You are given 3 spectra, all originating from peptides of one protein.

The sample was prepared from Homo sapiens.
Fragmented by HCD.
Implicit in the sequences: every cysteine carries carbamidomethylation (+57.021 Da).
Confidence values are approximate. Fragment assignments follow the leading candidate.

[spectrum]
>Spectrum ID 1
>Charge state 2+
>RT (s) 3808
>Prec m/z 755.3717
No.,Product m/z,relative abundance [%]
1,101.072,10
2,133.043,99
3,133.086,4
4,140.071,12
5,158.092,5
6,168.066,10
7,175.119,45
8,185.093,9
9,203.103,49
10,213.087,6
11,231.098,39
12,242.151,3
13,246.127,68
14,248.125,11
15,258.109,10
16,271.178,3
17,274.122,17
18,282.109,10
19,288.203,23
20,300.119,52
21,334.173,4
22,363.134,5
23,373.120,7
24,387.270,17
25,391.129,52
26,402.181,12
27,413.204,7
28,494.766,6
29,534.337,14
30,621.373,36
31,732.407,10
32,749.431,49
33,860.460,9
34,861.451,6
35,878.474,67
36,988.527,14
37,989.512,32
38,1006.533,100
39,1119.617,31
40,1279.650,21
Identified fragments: 175.119 -> y1 +R | 288.203 -> y2 +I | 387.270 -> y3 +V | 534.337 -> y4 +F | 621.373 -> y5 +S | 749.431 -> y6 +Q | 878.474 -> y7 +E | 1006.533 -> y8 +Q | 1119.617 -> y9 +I | 1279.650 -> y10 +C | 231.098 -> b2 +TE | 391.129 -> b3 +C | 158.092 -> y1-NH3 | 271.178 -> y2-NH3 | 732.407 -> y6-NH3 | 860.460 -> y7-H2O | 861.451 -> y7-NH3 | 988.527 -> y8-H2O | 989.512 -> y8-NH3 | 494.766 -> y8-H2O++ | 213.087 -> b2-H2O | 373.120 -> b3-H2O | 203.103 -> a2 | 363.134 -> a3 | 242.151 -> internal IQ | 246.127 -> internal CI-CO | 258.109 -> internal QE | 274.122 -> internal CI | 402.181 -> internal CIQ | 101.072 -> imm Q | 133.043 -> imm C(cam)
Sequences that fit: {"TECIQEQSFVIR": 0.99}

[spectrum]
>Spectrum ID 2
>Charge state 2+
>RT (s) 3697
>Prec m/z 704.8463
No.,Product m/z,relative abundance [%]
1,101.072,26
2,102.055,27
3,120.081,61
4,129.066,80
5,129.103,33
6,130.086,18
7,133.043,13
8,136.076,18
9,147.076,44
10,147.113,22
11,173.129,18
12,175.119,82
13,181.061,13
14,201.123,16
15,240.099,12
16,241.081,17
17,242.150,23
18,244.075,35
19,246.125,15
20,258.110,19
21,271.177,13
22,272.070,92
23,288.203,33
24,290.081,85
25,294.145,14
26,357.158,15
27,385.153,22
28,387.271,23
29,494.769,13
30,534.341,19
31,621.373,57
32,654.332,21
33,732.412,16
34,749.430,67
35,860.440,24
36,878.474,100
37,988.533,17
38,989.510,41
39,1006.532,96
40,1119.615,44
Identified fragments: 175.119 -> y1 +R | 288.203 -> y2 +I | 387.271 -> y3 +V | 534.341 -> y4 +F | 621.373 -> y5 +S | 749.430 -> y6 +Q | 878.474 -> y7 +E | 1006.532 -> y8 +Q | 1119.615 -> y9 +I | 290.081 -> b2 +EC | 271.177 -> y2-NH3 | 989.510 -> y8-NH3 | 494.769 -> y8-H2O++ | 272.070 -> b2-H2O | 385.153 -> b3-H2O | 102.055 -> a1 | 240.099 -> internal QE-H2O | 242.150 -> internal IQ | 258.110 -> internal QE | 101.072 -> imm Q | 120.081 -> imm F | 133.043 -> imm C(cam)
Sequences that fit: {"ECIQEQSFVIR": 0.99}

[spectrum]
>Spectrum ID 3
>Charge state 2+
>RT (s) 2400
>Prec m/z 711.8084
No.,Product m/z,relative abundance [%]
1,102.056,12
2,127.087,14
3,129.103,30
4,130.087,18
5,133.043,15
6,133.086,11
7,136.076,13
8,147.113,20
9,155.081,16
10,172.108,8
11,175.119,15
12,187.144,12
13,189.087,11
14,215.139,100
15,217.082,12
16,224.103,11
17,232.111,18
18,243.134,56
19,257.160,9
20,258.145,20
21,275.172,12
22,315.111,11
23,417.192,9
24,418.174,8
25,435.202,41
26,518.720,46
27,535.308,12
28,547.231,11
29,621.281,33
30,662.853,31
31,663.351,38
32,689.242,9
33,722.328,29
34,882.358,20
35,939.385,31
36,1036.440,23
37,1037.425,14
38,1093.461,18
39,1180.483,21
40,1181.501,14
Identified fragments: 147.113 -> y1 +K | 275.172 -> y2 +Q | 435.202 -> y3 +C | 621.281 -> y4 +W | 722.328 -> y5 +T | 882.358 -> y6 +C | 939.385 -> y7 +G | 1036.440 -> y8 +P | 518.720 -> y8++ | 1093.461 -> y9 +G | 547.231 -> y9++ | 1180.483 -> y10 +S | 243.134 -> b2 +IE | 129.103 -> y1-H2O | 130.087 -> y1-NH3 | 257.160 -> y2-H2O | 258.145 -> y2-NH3 | 417.192 -> y3-H2O | 418.174 -> y3-NH3 | 215.139 -> a2 | 127.087 -> internal GP-CO | 155.081 -> internal GP | 189.087 -> internal ES-CO | 217.082 -> internal ES | 315.111 -> internal PGC | 102.056 -> imm E | 133.043 -> imm C(cam)
Sequences that fit: {"IESGPGCTWCQK": 0.99}

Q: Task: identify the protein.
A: Integrin beta-2 (ITGB2, P05107).

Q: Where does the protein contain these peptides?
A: IESGPGCTWCQK (37-48), TECIQEQSFVIR (418-429), ECIQEQSFVIR (419-429).

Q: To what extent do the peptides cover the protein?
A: 24 of 769 residues; coverage 3%.